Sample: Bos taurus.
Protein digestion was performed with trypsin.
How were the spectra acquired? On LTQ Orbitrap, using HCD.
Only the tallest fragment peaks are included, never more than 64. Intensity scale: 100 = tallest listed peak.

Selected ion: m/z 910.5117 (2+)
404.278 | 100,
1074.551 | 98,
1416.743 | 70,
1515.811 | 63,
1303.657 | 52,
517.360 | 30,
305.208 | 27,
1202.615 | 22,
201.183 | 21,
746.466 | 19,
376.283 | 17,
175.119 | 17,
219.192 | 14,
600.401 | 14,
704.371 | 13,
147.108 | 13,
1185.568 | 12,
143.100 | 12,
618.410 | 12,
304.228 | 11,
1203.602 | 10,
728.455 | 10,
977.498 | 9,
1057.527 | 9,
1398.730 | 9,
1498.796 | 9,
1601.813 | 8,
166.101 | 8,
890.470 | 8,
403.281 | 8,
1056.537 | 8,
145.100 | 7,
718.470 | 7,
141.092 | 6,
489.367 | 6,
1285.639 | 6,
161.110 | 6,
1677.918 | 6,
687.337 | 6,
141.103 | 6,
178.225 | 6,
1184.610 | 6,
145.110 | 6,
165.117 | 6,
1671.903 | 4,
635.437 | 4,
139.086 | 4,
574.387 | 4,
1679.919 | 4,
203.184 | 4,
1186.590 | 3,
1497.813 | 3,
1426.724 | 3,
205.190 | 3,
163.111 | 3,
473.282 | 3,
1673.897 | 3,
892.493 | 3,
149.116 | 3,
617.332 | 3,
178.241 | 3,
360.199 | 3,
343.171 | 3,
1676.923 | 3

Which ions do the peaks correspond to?
175.12 y1, 343.17 y3-NH3, 360.20 y3, 376.28 a1, 404.28 b1, 473.28 y4, 489.37 a2, 517.36 b2, 600.40 b3-H2O, 617.33 y6, 618.41 b3, 687.34 y7-NH3, 704.37 y7, 718.47 a4, 728.46 b4-H2O, 746.47 b4, 890.47 y9, 977.50 y10, 1056.54 y11-H2O, 1057.53 y11-NH3, 1074.55 y11, 1184.61 y12-H2O, 1185.57 y12-NH3, 1202.62 y12, 1285.64 y13-H2O, 1303.66 y13, 1398.73 y14-H2O, 1416.74 y14

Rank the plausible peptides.
- (+304.21)-VLTQPSSVSGSLGQR: 99%

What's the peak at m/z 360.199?
m/z 360.199 is identified as y3, representing the last 3 residues (GQR), charge 1+.

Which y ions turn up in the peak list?
y1, y3, y4, y6, y7, y9, y10, y11, y12, y13 and y14.